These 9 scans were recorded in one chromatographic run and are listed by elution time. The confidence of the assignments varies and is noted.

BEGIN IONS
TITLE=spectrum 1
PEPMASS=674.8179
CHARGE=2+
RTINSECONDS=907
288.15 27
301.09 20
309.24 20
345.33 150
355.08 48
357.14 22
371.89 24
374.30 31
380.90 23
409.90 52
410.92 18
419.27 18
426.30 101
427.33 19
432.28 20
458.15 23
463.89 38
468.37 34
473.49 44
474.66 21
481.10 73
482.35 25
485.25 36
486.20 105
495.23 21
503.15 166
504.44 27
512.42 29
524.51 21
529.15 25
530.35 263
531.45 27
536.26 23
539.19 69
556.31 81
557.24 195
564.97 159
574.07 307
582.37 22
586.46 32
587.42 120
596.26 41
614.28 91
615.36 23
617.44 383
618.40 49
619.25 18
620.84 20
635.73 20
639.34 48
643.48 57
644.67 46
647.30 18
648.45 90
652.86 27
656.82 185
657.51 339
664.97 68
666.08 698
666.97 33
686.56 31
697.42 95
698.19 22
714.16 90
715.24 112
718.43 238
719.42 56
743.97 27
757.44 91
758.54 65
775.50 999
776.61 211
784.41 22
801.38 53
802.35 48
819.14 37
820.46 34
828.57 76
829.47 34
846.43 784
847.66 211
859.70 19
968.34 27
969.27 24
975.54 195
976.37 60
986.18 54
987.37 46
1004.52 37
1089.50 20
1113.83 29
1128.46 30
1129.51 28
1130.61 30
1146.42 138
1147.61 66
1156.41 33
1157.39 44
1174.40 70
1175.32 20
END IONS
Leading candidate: AMGNEAGTSGQGLR
Match confidence: confident, 99%
Formula: C52H89N19O21S
Calculated mass: 1347.6201 Da
Error: +0.8 ppm
Intensity explained: 67%
What each peak is: 288.15 [y2], 345.33 [y3], 357.14 [b4-NH3], 374.30 [b4], 473.49 [y4], 485.25 [b5-H2O], 486.20 [b5-NH3], 503.15 [b5], 512.42 [y5-H2O], 530.35 [y5], 531.45 [y5 iso1], 556.31 [b6-H2O], 557.24 [b6-NH3], 564.97 [y12-H2O++], 574.07 [y12++ or b6], 614.28 [b7-NH3], 615.36 [b7-NH3 iso1], 617.44 [y6], 618.40 [y6 iso1], 666.08 [precursor-H2O++], 714.16 [b8-H2O], 715.24 [b8-NH3], 718.43 [y7], 719.42 [y7 iso1], 757.44 [y8-H2O], 775.50 [y8], 776.61 [y8 iso1], 801.38 [b9-H2O], 828.57 [y9-H2O], 846.43 [y9], 975.54 [y10], 976.37 [y10 iso1], 1004.52 [b11], 1089.50 [y11], 1146.42 [y12], 1147.61 [y12 iso1]

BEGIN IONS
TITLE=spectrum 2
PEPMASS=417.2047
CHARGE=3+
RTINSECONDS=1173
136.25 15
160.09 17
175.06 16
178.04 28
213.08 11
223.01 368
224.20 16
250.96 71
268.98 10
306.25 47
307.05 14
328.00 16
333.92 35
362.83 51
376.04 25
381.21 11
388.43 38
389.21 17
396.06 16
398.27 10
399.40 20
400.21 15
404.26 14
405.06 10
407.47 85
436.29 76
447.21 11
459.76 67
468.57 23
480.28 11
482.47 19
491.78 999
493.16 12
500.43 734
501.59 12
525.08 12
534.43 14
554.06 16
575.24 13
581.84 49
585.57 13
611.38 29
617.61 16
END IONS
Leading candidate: SYQM(+15.99)IGEHLR
Match confidence: confident, 99%
Formula: C53H84N16O17S
Calculated mass: 1248.5921 Da
Error: +0.1 ppm
Intensity explained: 51%
What each peak is: 223.01 [a2], 250.96 [b2], 306.25 [y5++], 333.92 [y8+++], 362.83 [y6++], 388.43 [y9+++], 407.47 [y3-H2O], 436.29 [y7++], 500.43 [y8++], 581.84 [y9++], 611.38 [y5]

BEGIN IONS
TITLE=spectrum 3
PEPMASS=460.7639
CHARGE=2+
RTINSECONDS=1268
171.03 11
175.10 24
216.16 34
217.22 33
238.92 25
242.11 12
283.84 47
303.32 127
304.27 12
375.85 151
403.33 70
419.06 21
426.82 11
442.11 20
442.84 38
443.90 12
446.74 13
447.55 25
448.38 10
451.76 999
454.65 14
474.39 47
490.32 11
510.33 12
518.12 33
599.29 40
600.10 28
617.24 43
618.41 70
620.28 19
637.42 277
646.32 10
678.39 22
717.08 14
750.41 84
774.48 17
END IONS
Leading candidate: GLLYAGAQK
Match confidence: tentative, 50%
Alternatives: GLIYAGAQK - tentative, 50%
What each peak is, assuming the first: 375.85 [y7++], 403.33 [y4], 447.55 [b4], 448.38 [b4 iso1], 451.76 [precursor-H2O++], 474.39 [y5], 618.41 [a7], 637.42 [y6], 750.41 [y7]

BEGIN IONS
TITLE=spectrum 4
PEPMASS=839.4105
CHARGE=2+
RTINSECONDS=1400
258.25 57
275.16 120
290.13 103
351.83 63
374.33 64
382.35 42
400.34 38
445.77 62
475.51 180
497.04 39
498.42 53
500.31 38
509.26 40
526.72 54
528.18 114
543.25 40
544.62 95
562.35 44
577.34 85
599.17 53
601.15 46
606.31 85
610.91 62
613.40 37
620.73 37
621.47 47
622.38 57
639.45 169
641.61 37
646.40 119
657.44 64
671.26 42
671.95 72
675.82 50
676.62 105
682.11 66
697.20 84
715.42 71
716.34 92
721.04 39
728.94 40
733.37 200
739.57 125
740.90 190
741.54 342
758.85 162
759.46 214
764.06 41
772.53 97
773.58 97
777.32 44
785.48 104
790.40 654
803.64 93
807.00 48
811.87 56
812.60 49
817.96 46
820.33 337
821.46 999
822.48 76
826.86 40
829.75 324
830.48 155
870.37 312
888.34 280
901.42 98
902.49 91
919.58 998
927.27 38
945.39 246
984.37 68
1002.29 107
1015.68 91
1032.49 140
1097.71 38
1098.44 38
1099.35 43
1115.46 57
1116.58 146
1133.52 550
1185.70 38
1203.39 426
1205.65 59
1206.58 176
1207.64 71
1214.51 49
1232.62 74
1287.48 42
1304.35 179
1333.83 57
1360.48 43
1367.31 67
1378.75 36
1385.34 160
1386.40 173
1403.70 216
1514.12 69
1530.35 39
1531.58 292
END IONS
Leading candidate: N(-17.03)GYQVTIEGGNSTVQK
Match confidence: leaning, 70%
What each peak is: 258.25 [y2-NH3], 275.16 [y2], 290.13 [a3], 374.33 [y3], 475.51 [y4], 528.18 [b5-NH3], 562.35 [y5], 646.40 [b6], 715.42 [y7-H2O], 716.34 [y7-NH3], 733.37 [y7], 741.54 [b7-H2O], 759.46 [b7], 790.40 [y8], 830.48 [precursor-H2O++], 870.37 [b8-H2O], 888.34 [b8], 901.42 [y9-H2O], 919.58 [y9], 927.27 [b9-H2O], 945.39 [b9], 984.37 [b10-H2O], 1002.29 [b10], 1032.49 [y10], 1098.44 [b11-H2O], 1099.35 [b11-NH3], 1115.46 [y11-H2O], 1116.58 [b11], 1133.52 [y11], 1203.39 [b12], 1232.62 [y12], 1287.48 [b13-NH3], 1304.35 [b13], 1403.70 [b14], 1531.58 [b15]

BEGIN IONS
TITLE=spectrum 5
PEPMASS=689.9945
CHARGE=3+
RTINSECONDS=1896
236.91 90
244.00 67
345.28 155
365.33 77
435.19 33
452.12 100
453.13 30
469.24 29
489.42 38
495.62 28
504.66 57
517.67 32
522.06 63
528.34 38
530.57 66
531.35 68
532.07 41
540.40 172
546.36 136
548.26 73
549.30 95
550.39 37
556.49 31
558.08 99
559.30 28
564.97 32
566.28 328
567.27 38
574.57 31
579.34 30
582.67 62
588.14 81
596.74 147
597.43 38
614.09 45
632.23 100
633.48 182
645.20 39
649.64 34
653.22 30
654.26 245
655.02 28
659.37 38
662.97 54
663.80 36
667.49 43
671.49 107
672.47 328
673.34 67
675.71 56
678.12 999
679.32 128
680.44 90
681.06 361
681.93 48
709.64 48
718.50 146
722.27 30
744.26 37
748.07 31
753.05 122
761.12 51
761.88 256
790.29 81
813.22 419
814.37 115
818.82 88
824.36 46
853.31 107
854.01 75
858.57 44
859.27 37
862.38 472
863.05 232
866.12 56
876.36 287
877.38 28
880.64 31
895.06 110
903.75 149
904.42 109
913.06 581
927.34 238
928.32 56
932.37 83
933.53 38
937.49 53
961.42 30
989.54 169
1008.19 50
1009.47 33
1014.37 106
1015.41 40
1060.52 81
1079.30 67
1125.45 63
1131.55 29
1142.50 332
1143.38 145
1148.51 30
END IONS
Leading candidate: M(+15.99)KNDN(+0.98)GFIAALDQSGGSTPK
Match confidence: fairly confident, 85%
Alternatives: M(+15.99)KN(+0.98)DNGFIAALDQSGGSTPK - doubtful, 15%
Formula: C86H138N24O33S
Calculated mass: 2066.9579 Da
Error: +1.8 ppm
Intensity explained: 35%
What each peak is, assuming the first: 345.28 [y3], 489.42 [y5], 528.34 [y6-H2O], 540.40 [b10++], 546.36 [y6], 566.28 [y12++], 596.74 [b11++], 633.48 [y7], 654.26 [b12++], 718.50 [b13++], 753.05 [b14-H2O++], 761.88 [b14++], 790.29 [b15++], 818.82 [b16++], 824.36 [b7], 862.38 [b17++], 876.36 [y9], 877.38 [y9 iso1], 913.06 [b18++], 937.49 [b8], 989.54 [y10], 1060.52 [y11], 1131.55 [y12]

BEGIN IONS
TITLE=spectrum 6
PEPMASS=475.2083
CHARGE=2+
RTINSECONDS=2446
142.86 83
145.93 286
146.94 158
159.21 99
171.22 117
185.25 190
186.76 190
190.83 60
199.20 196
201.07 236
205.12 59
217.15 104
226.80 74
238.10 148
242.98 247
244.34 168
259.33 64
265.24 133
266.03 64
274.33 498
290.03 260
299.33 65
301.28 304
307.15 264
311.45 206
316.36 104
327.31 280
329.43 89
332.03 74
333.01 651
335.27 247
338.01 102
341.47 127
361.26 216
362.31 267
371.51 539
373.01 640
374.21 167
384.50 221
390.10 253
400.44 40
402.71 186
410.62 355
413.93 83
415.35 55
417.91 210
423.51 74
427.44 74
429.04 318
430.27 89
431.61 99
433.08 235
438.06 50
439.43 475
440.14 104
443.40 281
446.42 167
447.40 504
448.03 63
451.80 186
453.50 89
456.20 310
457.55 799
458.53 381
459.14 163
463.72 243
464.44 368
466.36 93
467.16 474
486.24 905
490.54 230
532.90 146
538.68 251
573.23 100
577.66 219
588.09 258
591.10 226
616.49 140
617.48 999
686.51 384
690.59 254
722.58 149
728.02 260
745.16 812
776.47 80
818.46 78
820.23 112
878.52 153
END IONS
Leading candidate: GGEELMQW
Match confidence: fairly confident, 95%
Formula: C41H60N10O14S
Calculated mass: 948.4011 Da
Error: +1.0 ppm
Intensity explained: 16%
What each peak is: 159.21 [imm W], 205.12 [y1], 333.01 [y2], 373.01 [b4], 466.36 [precursor-H2O++], 486.24 [b5], 745.16 [b7], 818.46 [y6-NH3]

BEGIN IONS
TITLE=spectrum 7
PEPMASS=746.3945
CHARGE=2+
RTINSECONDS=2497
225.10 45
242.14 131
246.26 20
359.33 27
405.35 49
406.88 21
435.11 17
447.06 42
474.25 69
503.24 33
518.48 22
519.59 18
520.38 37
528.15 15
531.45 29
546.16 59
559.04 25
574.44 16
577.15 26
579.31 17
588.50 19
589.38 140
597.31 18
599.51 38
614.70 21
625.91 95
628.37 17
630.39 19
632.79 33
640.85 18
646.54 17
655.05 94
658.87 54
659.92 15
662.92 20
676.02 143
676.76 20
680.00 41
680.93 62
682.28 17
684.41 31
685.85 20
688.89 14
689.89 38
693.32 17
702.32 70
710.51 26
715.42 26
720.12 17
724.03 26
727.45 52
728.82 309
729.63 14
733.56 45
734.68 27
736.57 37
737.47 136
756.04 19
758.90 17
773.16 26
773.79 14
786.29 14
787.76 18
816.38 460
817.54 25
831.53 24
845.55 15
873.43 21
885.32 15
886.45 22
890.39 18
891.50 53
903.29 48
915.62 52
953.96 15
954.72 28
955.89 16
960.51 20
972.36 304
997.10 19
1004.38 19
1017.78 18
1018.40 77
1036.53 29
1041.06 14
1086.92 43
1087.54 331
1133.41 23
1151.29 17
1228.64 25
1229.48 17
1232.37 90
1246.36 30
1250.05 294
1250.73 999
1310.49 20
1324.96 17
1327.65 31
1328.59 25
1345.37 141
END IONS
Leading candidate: LQYN(+0.98)GVNLDDLVK
Match confidence: confident, 99%
Formula: C66H106N16O23
Calculated mass: 1490.7617 Da
Error: +8.6 ppm
Intensity explained: 62%
What each peak is: 225.10 [b2-NH3], 242.14 [b2], 246.26 [y2], 359.33 [y3], 405.35 [b3], 474.25 [y4], 503.24 [b4-NH3], 520.38 [b4], 577.15 [b5], 589.38 [y5], 625.91 [y11++], 676.02 [b6], 684.41 [y6-H2O], 689.89 [y12++], 702.32 [y6], 737.47 [precursor-H2O++], 773.16 [b7-NH3], 816.38 [y7], 817.54 [y7 iso1], 886.45 [b8-NH3], 903.29 [b8], 915.62 [y8], 972.36 [y9], 1018.40 [b9], 1087.54 [y10], 1133.41 [b10], 1228.64 [b11-H2O], 1232.37 [y11-H2O], 1250.73 [y11], 1327.65 [b12-H2O], 1345.37 [b12]

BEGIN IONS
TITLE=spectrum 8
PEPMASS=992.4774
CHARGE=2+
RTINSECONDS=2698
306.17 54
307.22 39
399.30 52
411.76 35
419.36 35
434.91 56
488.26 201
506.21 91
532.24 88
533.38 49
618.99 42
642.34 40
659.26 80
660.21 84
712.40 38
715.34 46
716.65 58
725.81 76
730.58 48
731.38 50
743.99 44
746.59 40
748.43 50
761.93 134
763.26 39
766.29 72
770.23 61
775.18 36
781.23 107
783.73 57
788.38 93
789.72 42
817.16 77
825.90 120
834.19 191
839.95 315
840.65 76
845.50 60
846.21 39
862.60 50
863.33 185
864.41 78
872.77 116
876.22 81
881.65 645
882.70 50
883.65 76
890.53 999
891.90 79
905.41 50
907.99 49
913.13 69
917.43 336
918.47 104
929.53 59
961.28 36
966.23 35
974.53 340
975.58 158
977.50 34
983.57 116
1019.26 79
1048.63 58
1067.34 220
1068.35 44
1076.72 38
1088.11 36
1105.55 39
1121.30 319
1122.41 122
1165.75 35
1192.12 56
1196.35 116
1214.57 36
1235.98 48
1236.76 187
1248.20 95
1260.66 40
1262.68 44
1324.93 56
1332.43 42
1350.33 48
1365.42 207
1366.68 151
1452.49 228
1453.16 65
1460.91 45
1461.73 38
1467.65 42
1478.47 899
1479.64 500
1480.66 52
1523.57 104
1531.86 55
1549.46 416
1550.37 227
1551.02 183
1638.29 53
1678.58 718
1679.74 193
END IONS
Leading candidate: FAEIAKQEGFDEIAETW
Match confidence: confident, 99%
Formula: C91H130N20O30
Calculated mass: 1982.9262 Da
Error: +7.1 ppm
Intensity explained: 60%
What each peak is: 306.17 [y2], 434.91 [y3], 506.21 [y4], 532.24 [b5], 642.34 [b6-H2O], 660.21 [b6], 770.23 [b7-H2O], 788.38 [b7], 839.95 [b15++], 863.33 [y7], 864.41 [y7 iso1], 890.53 [b16++], 917.43 [b8], 918.47 [b8 iso1], 974.53 [b9], 975.58 [b9 iso1], 983.57 [precursor-H2O++], 1067.34 [y9], 1068.35 [y9 iso1], 1121.30 [b10], 1122.41 [b10 iso1], 1196.35 [y10], 1365.42 [b12], 1452.49 [y12], 1478.47 [b13], 1479.64 [b13 iso1], 1523.57 [y13], 1549.46 [b14], 1550.37 [b14 iso1], 1678.58 [b15], 1679.74 [b15 iso1]

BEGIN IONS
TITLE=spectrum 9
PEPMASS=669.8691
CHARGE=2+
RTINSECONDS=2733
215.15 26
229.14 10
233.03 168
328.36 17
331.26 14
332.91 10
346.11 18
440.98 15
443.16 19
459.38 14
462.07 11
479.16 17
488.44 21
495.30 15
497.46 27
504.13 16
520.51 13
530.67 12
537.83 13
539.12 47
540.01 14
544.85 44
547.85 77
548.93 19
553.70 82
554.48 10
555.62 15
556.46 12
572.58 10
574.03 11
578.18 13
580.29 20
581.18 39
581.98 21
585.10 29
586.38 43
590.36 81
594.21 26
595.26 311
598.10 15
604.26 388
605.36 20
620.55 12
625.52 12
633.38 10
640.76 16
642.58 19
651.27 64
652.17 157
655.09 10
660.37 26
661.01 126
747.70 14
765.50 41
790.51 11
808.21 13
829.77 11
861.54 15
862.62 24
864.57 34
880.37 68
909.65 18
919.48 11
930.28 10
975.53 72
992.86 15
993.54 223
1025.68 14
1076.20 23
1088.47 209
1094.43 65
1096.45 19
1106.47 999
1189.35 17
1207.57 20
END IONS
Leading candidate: ELAGSHGLDLITL
Match confidence: confident, 99%
Formula: C59H99N15O20
Calculated mass: 1337.7191 Da
Error: +3.4 ppm
Intensity explained: 68%
What each peak is: 233.03 [y2], 497.46 [b10++], 553.70 [b11++], 595.26 [b6], 604.26 [b12++], 652.17 [b7], 661.01 [precursor-H2O++], 765.50 [b8], 880.37 [b9], 975.53 [b10-H2O], 993.54 [b10], 1088.47 [b11-H2O], 1106.47 [b11]

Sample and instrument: The study's record names Acetobacterium wieringae and Anaerotignum neopropionicum DSM 3847. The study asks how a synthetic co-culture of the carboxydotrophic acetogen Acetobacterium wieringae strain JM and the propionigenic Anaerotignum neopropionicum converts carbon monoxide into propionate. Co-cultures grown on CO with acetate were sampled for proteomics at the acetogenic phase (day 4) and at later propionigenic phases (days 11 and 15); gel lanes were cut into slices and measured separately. Digestion protease: trypsin. Spectra were acquired by CID fragmentation; the instrument was LTQ Orbitrap. Fragment masses are of low resolution, good to about 0.5 m/z.